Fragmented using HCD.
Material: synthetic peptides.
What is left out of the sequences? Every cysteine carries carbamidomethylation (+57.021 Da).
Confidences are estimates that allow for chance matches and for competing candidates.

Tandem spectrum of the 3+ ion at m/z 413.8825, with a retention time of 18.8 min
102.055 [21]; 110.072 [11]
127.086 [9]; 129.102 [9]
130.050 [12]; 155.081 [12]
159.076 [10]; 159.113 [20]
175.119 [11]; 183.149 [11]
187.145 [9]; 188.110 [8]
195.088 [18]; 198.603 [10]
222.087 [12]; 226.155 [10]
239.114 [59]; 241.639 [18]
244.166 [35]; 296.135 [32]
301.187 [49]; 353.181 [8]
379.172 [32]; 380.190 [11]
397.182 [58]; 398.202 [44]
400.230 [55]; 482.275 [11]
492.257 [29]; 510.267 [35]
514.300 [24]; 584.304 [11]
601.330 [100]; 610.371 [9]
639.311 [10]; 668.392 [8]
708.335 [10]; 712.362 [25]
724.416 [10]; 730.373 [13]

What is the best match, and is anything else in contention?
THGTLESVNGPK
Assignment confidence: 99%
Other possibilities: n/a

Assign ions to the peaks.
102.055 (immonium E); 110.072 (immonium H); 127.086 (GP-CO internal); 129.102 (y1-H2O+); 155.081 (GP internal); 159.076 (GT internal); 195.088 (HG internal); 226.155 (y2-H2O+); 239.114 (b2+); 244.166 (y2+); 296.135 (b3+); 301.187 (y3+); 379.172 (b4-H2O+); 397.182 (b4+); 398.202 (y4-NH3+); 482.275 (a5+); 492.257 (b5-H2O+); 510.267 (b5+); 514.300 (y5+); 584.304 (y6-NH3+); 601.330 (y6+); 639.311 (b6+); 708.335 (b7-H2O+); 712.362 (y7-H2O+); 730.373 (y7+)

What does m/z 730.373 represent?
The signal at m/z 730.373 corresponds to y7+, namely the last 7 residues (ESVNGPK), charge 1+.

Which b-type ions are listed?
b2, b3, b4, b5 and b6.

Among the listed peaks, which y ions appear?
y2, y3, y5, y6 and y7.

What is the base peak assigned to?
The ion y6+ gives the peak at m/z 601.330; it corresponds to the last 6 residues (SVNGPK), charge 1+.